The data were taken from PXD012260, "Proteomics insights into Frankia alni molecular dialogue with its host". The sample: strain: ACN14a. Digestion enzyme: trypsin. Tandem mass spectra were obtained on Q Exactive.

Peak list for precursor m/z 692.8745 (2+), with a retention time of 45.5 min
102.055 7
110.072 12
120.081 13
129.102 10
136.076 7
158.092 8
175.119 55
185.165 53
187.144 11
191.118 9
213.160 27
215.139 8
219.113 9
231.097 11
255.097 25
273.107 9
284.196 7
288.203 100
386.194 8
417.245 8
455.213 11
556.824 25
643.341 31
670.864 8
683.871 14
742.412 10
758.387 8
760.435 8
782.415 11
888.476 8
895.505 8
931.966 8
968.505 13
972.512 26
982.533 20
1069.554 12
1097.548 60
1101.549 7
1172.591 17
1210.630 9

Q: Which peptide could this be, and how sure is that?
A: [Acetyl]-TELSIRPEEIR (firm)

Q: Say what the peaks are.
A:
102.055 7 Imm-E
110.072 12 ?
120.081 13 ?
129.102 10 ?
136.076 7 ?
158.092 8 y1-17
175.119 55 y1
185.165 53 ?
187.144 11 ?
191.118 9 ?
213.160 27 ?
215.139 8 ?
219.113 9 ?
231.097 11 ?
255.097 25 b2-18
273.107 9 b2
284.196 7 ?
288.203 100 y2
386.194 8 b3
417.245 8 y3
455.213 11 b4-18
556.824 25 y9^2+
643.341 31 y5
670.864 8 ?
683.871 14 prec-18^2+
742.412 10 b6
758.387 8 ?
760.435 8 ?
782.415 11 y6-17
888.476 8 ?
895.505 8 y7-17
931.966 8 ?
968.505 13 b8
972.512 26 ?
982.533 20 y8-17
1069.554 12 a9
1097.548 60 b9
1101.549 7 ?
1172.591 17 ?
1210.630 9 b10